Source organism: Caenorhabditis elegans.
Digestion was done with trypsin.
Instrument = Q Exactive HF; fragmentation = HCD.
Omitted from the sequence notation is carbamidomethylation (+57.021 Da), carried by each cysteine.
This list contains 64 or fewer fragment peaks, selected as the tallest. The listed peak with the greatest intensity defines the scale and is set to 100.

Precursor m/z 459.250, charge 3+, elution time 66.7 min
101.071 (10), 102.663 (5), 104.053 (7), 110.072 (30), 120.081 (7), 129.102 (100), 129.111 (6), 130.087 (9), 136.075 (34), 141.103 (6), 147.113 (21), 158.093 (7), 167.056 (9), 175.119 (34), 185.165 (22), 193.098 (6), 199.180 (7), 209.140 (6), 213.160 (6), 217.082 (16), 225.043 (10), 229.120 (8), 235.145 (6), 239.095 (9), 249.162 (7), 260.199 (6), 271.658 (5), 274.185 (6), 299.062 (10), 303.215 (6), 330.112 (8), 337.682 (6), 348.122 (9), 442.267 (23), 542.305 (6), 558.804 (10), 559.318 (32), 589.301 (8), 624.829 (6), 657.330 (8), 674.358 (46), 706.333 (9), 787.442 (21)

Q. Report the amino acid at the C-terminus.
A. It is arginine (R).

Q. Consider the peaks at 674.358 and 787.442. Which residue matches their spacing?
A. Peak-to-peak difference 113.084; matches leucine or isoleucine (L/I), residue mass 113.084.

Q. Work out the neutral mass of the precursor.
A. Applying (m/z − 1.00728) × 3 yields 1374.728 Da.

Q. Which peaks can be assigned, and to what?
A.
mz,ion
101.071,imm(Q)
104.053,imm(M)
158.093,y1-NH3
175.119,y1
271.658,y4-NH3++
303.215,y2
330.112,int. MSE-H2O
337.682,y5++
348.122,int. MSE
542.305,y4-NH3
558.804,y9++
589.301,b5
657.330,y5-NH3
674.358,y5
787.442,y6

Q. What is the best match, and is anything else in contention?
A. KMSELLDQQKR
Reliability: high